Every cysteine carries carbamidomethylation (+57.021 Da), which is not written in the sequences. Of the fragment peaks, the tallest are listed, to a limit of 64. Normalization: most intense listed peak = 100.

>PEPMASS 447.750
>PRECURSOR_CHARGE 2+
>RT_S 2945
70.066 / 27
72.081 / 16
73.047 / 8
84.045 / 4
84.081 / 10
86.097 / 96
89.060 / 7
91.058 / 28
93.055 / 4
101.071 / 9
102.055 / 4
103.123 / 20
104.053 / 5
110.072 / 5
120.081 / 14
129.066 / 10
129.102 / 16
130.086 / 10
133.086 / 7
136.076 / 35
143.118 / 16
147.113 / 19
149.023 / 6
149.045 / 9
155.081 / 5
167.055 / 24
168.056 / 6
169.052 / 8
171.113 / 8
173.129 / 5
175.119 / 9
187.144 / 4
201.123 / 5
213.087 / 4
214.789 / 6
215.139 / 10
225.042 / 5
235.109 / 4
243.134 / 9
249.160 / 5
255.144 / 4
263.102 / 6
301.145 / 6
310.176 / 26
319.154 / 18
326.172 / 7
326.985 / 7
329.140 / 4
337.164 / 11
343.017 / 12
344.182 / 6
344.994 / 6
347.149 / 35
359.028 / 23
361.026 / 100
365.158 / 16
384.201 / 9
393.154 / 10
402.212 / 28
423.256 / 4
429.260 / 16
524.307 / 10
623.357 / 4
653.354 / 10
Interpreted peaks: 147.113 = y1 +K | 310.176 = y2 +Y | 423.256 = y3 +L | 524.307 = y4 +T | 653.354 = y5 +E | 129.066 = b2 +AG | 129.102 = y1-H2O | 130.086 = y1-NH3 | 101.071 = a2 | 326.172 = int LET-H2O | 344.182 = int LET | 84.045 = imm. E-H2O | 84.081 = imm. K-NH3 | 86.097 = imm. L/I | 102.055 = imm. E | 136.076 = imm. Y
First choice: AGLETLYK
P(correct): 0.99
Lower-ranked matches: none close
PTMs: none
Molecular formula: C41H67N9O13
Bonds covered: 6 of 7
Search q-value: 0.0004
Taxon: Mus musculus
Precursor neutral mass: 893.485 Da
Order taken from the database: A1-G2

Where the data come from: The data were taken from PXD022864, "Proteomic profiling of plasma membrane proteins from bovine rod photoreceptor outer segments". Organisms in this study: Bos taurus and Mus musculus. Conditions of this sample: material: retina serial section; section number: 2. Digest: trypsin. Fragmentation by HCD; spectra measured on Q Exactive HF.